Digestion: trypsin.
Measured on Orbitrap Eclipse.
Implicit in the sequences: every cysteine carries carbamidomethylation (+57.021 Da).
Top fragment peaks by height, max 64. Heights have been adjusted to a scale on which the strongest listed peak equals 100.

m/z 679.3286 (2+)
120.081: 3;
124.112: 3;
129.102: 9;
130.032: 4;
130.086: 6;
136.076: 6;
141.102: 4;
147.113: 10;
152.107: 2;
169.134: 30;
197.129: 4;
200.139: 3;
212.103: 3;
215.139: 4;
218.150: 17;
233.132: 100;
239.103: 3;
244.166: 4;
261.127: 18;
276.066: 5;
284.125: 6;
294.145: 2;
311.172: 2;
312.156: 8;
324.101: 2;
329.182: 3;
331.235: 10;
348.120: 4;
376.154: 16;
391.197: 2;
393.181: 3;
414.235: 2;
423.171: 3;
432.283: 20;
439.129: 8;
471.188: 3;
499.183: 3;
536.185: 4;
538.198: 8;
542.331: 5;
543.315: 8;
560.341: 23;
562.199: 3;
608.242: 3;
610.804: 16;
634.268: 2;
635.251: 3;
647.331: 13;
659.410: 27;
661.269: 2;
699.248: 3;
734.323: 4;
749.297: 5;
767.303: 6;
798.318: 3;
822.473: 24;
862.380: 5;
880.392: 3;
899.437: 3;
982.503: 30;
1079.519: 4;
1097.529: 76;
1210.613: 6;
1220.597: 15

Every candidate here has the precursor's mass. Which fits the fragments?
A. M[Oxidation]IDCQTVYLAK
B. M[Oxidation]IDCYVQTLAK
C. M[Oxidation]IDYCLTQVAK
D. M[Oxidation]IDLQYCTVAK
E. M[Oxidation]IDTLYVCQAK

Option B.

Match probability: 0.99
Annotated peaks: y1+ at 147.113, y2+ at 218.150, y3+ at 331.235, y4+ at 432.283, y5+ at 560.341, y6+ at 659.410, y7+ at 822.473, y8+ at 982.503, y9+ at 1097.529, y10+ at 1210.613, b2+ at 261.127, b3+ at 376.154, b4+ at 536.185, b5+ at 699.248, b6+ at 798.318, y1-H2O+ at 129.102, y1-NH3+ at 130.086, y2-H2O+ at 200.139, y5-H2O+ at 542.331, y5-NH3+ at 543.315, y9-H2O+ at 1079.519, b2-CH4SO+ at 197.129, b3-CH4SO+ at 312.156, b5-CH4SO+ at 635.251, b6-CH4SO+ at 734.323, b7-CH4SO+ at 862.380, a2+ at 233.132, p-CH4SO++ at 647.331, TL internal at 215.139, DC internal at 276.066, VQT-H2O internal at 311.172, CY internal at 324.101, VQT internal at 329.182, YVQ internal at 391.197, QTLA internal at 414.235, CYV internal at 423.171, DCY internal at 439.129, DCYV internal at 538.198, imm Y at 136.076